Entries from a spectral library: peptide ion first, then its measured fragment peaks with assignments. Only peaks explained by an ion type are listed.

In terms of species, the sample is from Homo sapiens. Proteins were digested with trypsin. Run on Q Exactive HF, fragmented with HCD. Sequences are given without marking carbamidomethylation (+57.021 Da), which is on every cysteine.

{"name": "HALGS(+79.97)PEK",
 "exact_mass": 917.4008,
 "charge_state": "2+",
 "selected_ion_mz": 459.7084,
 "peak_list": [[110.072,42,"Imm-H"],[129.103,20,"y1-18"],[130.087,9,"y1-17"],[147.113,19,"y1"],[181.109,13,"a2"],[209.104,33,"b2"],[304.177,5,"b3-18"],[322.188,4,"b3"],[373.209,20,"y3"],[410.719,100,"p-98^2"],[448.231,17,"b5-98"],[499.252,6,"y5-98"],[612.336,16,"y6-98"],[674.327,11,"b7-98"],[683.373,19,"y7-98"],[710.312,7,"y6"],[781.350,8,"y7"]]}
Confidence: 99%

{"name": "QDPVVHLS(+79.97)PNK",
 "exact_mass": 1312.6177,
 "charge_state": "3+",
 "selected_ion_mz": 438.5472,
 "peak_list": [[110.072,42,"Imm-H"],[129.103,54,"y1-18"],[130.087,16,"y1-17"],[147.113,28,"y1"],[169.134,45,"int PV-28"],[197.129,34,"int PV"],[216.098,19,"a2"],[226.082,40,"b2-18"],[227.066,40,"b2-17"],[244.093,19,"b2"],[339.191,32,"y6-98^2"],[357.518,100,"y9^3"],[358.208,39,"y3"],[388.179,29,"y6^2"],[388.724,22,"y7-98^2"],[422.203,20,"b4-18"],[432.543,24,"p-18^3"],[433.256,19,"int PVVH"],[486.785,54,"y9-98^2"],[487.247,24,"y8^2"],[521.271,26,"b5-18"],[535.774,38,"y9^2"],[540.315,22,"y5-98"],[677.373,15,"y6-98"],[775.349,15,"y6"],[776.442,24,"y7-98"]]}
Confidence: 99%

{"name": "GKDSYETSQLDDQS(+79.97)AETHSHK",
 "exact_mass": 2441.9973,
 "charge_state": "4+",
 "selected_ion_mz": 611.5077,
 "peak_list": [[129.103,64,"y1-18"],[136.076,47,"Imm-Y"],[147.113,20,"y1"],[186.124,27,"b2"],[216.098,32,"int SQ"],[284.172,16,"y2"],[371.204,31,"y3"],[391.172,16,"b7^2"],[425.682,25,"b8-18^2"],[508.263,19,"y4"],[523.252,15,"a5"],[551.247,26,"b5"],[561.253,40,"y10-98^2"],[609.311,20,"y5"],[618.766,99,"y11-98^2"],[667.755,61,"y11^2"],[675.308,100,"y12-98^2"],[680.289,50,"b6"],[724.297,76,"y12^2"],[738.354,21,"y6"],[763.327,22,"b7-18"],[779.813,43,"y13-17^2"],[781.338,35,"b7"],[782.854,28,"y14-98^2"],[809.391,16,"y7"],[831.842,15,"y14^2"],[832.345,29,"y14^2 iso1"],[850.358,14,"b8-18"],[996.426,29,"b9"]]}
Confidence: 99%

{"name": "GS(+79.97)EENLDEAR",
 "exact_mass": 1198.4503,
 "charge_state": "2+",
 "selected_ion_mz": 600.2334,
 "peak_list": [[127.050,7,"b2-98"],[175.119,12,"y1"],[246.156,27,"y2"],[256.093,49,"b3-98"],[375.199,22,"y3"],[385.136,30,"b4-98"],[490.226,58,"y4"],[499.178,9,"b5-98"],[551.245,100,"p-98^2"],[603.311,34,"y5"],[717.354,44,"y6"],[828.383,7,"y7-18"],[846.396,33,"y7"]]}
Confidence: 99%